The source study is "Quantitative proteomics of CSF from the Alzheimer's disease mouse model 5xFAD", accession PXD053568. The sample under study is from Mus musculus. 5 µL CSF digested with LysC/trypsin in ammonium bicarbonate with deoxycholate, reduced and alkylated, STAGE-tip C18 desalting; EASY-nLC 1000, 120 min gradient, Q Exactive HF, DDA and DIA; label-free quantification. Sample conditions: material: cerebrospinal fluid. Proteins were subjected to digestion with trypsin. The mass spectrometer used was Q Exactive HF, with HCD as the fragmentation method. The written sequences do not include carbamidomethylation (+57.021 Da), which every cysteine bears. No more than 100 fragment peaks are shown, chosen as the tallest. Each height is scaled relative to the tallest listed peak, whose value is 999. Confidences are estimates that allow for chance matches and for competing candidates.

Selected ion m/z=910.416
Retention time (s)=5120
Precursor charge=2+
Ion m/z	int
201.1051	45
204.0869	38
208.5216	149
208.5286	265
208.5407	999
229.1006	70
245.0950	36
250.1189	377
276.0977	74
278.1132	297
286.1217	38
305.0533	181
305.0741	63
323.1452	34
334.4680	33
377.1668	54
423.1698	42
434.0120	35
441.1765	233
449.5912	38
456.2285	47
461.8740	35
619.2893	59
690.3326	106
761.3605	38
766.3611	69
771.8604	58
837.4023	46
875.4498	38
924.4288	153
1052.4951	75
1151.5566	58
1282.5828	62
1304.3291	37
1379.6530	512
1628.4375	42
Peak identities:
- y12, 1379.65
- a2, 250.12
- b2, 278.11
- b3, 441.18
- y8, 924.43
- y12^2, 690.33
- y9, 1052.50
- internal PM, 229.10
- y6, 766.36
- y5, 619.29
- y13^2, 771.86
- y10, 1151.56
- y3, 377.17
- internal PMVQ, 456.23
- y7, 837.40
- internal PM-CO, 201.11
- b3-H2O, 423.17
Interpretation: NYYPMVQSAFIEDDK
Reliability: 99%
Lower-ranked matches: n/a
Theoretical neutral mass: 1818.8135 Da; Backbone bonds with an ion: 9 of 14; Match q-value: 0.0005; Source protein: Epididymis-specific alpha-mannosidase (Man2b2, O54782); Location: 764-778; Organism: Mus musculus; Neutral mass: 1818.817 Da; Order not shown by the fragments: N1-Y2, P4-M5, I11-E12, D13-K15